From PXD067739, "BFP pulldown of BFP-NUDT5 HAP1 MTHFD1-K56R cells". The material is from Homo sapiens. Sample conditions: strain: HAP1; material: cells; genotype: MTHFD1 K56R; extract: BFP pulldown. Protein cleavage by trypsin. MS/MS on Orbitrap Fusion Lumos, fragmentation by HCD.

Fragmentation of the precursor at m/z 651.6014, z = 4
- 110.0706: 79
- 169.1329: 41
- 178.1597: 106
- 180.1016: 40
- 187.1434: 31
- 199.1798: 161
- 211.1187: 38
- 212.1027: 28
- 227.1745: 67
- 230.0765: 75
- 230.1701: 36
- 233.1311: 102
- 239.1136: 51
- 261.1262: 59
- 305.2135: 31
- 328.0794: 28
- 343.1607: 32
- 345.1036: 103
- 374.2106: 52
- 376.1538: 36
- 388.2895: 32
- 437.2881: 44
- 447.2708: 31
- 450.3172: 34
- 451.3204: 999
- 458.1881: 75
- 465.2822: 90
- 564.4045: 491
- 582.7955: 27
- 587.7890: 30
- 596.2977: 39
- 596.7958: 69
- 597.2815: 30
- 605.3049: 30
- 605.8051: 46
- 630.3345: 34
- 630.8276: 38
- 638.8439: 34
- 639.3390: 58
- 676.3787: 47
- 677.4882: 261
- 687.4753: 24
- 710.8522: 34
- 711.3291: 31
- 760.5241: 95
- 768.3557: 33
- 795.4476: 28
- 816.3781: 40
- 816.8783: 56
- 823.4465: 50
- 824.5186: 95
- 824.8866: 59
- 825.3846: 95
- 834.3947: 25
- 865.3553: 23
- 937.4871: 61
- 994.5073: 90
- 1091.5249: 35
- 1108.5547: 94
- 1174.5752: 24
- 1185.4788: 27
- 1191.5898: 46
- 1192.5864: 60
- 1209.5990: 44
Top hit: IITHPNFNGNTLDNDIM(ox)LIK(tmtpro) (confident, 99%)
PTMs: oxidation on M17 and a TMTpro tag on K20
Chemical formula: C109[13C]7H188N28[15N]2O35S
Calculated mass: 2602.3750 Da
Error: +0.6 ppm
Intensity explained: 81%
Cleavages seen: 12 of 19
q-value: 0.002
Protein match: Trypsin (P00761)
Location: 78-97
Measured neutral mass: 2602.376 Da
Stretches of unproven order: T3-H4, P5-N6, L12-I16
Peak assignments:
m/z 451.3204: y1
m/z 564.4045: y2
m/z 677.4882: y3
m/z 199.1798: a2
m/z 345.1036: int(DND)
m/z 233.1311: int(IM(ox)-CO)
m/z 760.5241: y4-CH4SO
m/z 824.5186: y4
m/z 825.3846: b15-NH3 2+
m/z 1108.5547: b10
m/z 994.5073: b9
m/z 465.2822: b4
m/z 110.0706: imm. H
m/z 230.0765: int(DN)
m/z 458.1881: int(LDND)
m/z 596.7958: b11-NH3 2+
m/z 227.1745: b2
m/z 937.4871: b8
m/z 1192.5864: b11-H2O M+1
m/z 261.1262: int(IM(ox))
m/z 824.8866: b15-H2O 2+
m/z 374.2106: int(IM(ox)L)
m/z 239.1136: int(TH)
m/z 823.4465: b7
m/z 676.3787: b6
m/z 1191.5898: b11-H2O
m/z 437.2881: a4
m/z 1209.5990: b11
m/z 596.2977: b11-H2O 2+
m/z 211.1187: int(TH-CO)
m/z 376.1538: int(DIM(ox))
m/z 1091.5249: b10-NH3
m/z 710.8522: b13-NH3 2+
m/z 343.1607: int(LDN)
m/z 305.2135: cleaved tag
m/z 447.2708: b4-H2O
m/z 605.3049: b11 2+
m/z 795.4476: a7
m/z 212.1027: int(PN)